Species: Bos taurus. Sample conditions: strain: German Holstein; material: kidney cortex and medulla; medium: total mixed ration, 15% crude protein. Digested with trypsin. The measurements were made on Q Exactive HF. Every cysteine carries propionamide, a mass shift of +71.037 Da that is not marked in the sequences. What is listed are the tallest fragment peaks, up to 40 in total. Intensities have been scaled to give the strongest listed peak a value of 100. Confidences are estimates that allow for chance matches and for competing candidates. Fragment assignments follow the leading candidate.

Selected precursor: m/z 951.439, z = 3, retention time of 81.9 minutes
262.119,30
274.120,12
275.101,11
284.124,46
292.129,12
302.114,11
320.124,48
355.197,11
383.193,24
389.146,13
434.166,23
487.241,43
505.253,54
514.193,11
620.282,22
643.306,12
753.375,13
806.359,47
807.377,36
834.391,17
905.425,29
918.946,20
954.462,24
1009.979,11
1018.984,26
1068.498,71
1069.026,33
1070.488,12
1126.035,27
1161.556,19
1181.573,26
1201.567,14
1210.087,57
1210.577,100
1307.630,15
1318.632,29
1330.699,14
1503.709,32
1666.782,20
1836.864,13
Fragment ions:
ion	m/z
y3 +W(ox)QR	505.25
y4 +D	620.28
y5 +W	806.36
y6 +V	905.43
y7 +Y	1068.50
y8 +L	1181.57
y9 +H	1318.63
y11 +GQ	1503.71
y12 +Y	1666.78
y14 +GL	1836.86
y14++	918.95
y15++ +A	954.46
y16++ +E	1018.98
y18++ +DV	1126.04
y19++ +A	1161.56
y20++ +P	1210.09
b3 +DGF	320.12
b4 +N	434.17
y3-H2O	487.24
y16-H2O++	1009.98
y20-NH3++	1201.57
b3-H2O	302.11
b5-NH3	514.19
a3	292.13
int. FN	262.12
int. PAD	284.12
int. PADV	383.19
Putative peptide: DGFNPADVEAGLYGQHLYVWDW(ox)QR
Confidence: more likely than not
Neutral mass: 2851.295 Da